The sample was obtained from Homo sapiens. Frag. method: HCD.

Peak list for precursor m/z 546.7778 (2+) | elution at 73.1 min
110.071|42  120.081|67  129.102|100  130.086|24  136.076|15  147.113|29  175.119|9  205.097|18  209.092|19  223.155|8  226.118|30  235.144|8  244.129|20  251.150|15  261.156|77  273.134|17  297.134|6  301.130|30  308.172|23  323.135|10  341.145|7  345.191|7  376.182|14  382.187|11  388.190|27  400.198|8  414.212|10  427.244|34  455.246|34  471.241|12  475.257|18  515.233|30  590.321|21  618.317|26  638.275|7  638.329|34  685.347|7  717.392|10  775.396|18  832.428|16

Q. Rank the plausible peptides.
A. FGLHYVDNK (secure, 99%)

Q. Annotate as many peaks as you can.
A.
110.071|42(imm H)  120.081|67(imm F)  129.102|100(y1-18)  130.086|24(y1-17)  136.076|15(imm Y)  147.113|29(y1)  175.119|9(unknown)  205.097|18(b2)  209.092|19(unknown)  223.155|8(LH-28 internal)  226.118|30(unknown)  235.144|8(unknown)  244.129|20(y2-17)  251.150|15(LH internal)  261.156|77(y2)  273.134|17(HY-28 internal)  297.134|6(unknown)  301.130|30(HY internal)  308.172|23(GLH internal)  323.135|10(unknown)  341.145|7(unknown)  345.191|7(unknown)  376.182|14(y3)  382.187|11(unknown)  388.190|27(y6^2)  400.198|8(HYV internal)  414.212|10(LHY internal)  427.244|34(unknown)  455.246|34(unknown)  471.241|12(unknown)  475.257|18(unknown)  515.233|30(unknown)  590.321|21(unknown)  618.317|26(unknown)  638.275|7(unknown)  638.329|34(unknown)  685.347|7(unknown)  717.392|10(unknown)  775.396|18(unknown)  832.428|16(unknown)

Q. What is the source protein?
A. Ezrin (EZR, P15311), residues 45 to 53.